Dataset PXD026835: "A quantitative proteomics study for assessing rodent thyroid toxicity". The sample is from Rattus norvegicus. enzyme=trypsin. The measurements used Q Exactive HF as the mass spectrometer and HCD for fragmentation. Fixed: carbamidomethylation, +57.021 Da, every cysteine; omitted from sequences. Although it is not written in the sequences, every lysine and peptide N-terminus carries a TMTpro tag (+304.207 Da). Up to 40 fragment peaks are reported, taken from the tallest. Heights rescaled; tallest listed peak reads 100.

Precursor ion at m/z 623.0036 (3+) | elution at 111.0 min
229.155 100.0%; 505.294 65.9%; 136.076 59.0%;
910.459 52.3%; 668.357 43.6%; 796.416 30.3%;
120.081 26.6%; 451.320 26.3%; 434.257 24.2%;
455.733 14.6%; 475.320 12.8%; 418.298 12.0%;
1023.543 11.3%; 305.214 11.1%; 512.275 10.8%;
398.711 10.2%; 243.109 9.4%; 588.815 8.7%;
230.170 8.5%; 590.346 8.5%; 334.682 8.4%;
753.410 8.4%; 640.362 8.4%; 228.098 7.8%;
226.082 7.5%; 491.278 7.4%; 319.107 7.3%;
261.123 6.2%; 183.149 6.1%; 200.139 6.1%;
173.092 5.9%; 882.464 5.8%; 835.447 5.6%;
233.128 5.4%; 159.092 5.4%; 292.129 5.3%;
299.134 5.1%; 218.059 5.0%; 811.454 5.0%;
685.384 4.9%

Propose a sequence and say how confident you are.
1. EAYQNILATGCIPL, 99%

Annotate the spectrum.
m/z 229.155: y2
m/z 505.294: b2
m/z 136.076: Imm-Y
m/z 910.459: b5
m/z 668.357: b3
m/z 796.416: b4
m/z 434.257: b1
m/z 1023.543: b6
m/z 305.214: intact tag
m/z 243.109: int(QN)
m/z 640.362: a3
m/z 319.107: int(TGC)
m/z 173.092: int(AT)
m/z 882.464: a5
m/z 292.129: int(YQ)
m/z 218.059: int(GC)

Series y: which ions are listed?
y2.

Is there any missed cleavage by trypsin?
The peptide contains none.

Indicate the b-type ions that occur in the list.
b1, b2, b3, b4, b5 and b6.